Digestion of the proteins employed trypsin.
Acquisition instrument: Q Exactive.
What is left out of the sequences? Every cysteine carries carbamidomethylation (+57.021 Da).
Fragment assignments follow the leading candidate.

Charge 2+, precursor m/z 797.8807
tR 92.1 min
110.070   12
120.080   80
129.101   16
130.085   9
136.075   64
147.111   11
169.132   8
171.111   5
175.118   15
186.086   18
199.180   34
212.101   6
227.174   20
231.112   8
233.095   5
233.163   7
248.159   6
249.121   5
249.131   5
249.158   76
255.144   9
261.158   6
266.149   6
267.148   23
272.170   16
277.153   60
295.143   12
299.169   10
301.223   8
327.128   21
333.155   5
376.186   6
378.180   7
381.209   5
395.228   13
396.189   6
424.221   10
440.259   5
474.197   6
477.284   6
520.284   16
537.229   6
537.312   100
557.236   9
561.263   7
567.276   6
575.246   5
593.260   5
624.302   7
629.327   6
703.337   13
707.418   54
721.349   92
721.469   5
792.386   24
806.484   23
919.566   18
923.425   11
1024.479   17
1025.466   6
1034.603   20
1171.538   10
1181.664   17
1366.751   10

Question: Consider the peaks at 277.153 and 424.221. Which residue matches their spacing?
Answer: Spacing 147.068 -> phenylalanine (F), residue mass 147.068.

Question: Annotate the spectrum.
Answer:
147.11	y1
248.16	y2
395.23	y3
567.28	y5
624.30	y6
721.35	y7
792.39	y8
923.43	y9
1024.48	y10
1171.54	y11
277.15	b2
424.22	b3
129.10	y1-H2O
130.09	y1-NH3
703.34	y7-H2O
249.16	a2
212.10	PGG internal
231.11	FT-H2O internal
233.10	TM internal
233.16	LF-CO internal
249.12	FT internal
261.16	LF internal
267.15	FF-CO internal
295.14	FF internal
327.13	PGGD internal
378.18	FFT-H2O internal
396.19	FFT internal
474.20	PGGDF internal
575.25	PGGDFT internal
120.08	imm. F
136.08	imm. Y

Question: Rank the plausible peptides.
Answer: YLFFTMAPGGDFTK - 0.99
Probable co-eluting peptide: LLGQFDLVGIPPAPR [z=2] - y1 175.12, b2 227.17, y2 272.17, y4 440.26, y5 537.31, y7 707.42, y8 806.48, y9 919.57, y11 1181.66, y13 1366.75